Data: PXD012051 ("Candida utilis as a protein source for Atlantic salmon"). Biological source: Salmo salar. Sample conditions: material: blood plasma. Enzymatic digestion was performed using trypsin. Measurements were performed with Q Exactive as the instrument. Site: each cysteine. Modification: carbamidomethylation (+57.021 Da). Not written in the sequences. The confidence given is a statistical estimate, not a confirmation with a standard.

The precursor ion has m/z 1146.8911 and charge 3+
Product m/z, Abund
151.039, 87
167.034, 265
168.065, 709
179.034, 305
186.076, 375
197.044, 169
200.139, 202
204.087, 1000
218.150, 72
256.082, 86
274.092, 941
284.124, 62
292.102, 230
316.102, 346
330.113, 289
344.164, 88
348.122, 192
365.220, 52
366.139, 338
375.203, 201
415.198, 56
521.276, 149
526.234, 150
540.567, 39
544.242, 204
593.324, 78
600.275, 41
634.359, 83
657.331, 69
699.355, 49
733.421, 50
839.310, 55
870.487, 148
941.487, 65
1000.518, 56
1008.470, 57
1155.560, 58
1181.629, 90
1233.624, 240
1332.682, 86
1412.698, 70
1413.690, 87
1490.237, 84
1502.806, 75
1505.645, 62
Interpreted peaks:
mz,ion
284.124,b3-CH4SO
330.113,b3-H2O
348.122,b3
521.276,y4
544.242,b5-H2O
634.359,y5
657.331,b6-H2O
733.421,y6
870.487,y7
1233.624,y10
1332.682,y11
1502.806,y13
Candidate: EAM(ox)LTILNDLHEDDYFGIVTFDHVISTWK
Confidence: strong, 90%
Modified residues: oxidation on M3 | Error: +0.7 ppm | Intensity explained: 20% | Backbone bonds with an ion: 8 of 28 | Protein: Inter-alpha-trypsin inhibitor heavy chain H3 (LOC106565822, A0A1S3LD30) | Position in protein: 315-343 | Taxon: Salmo salar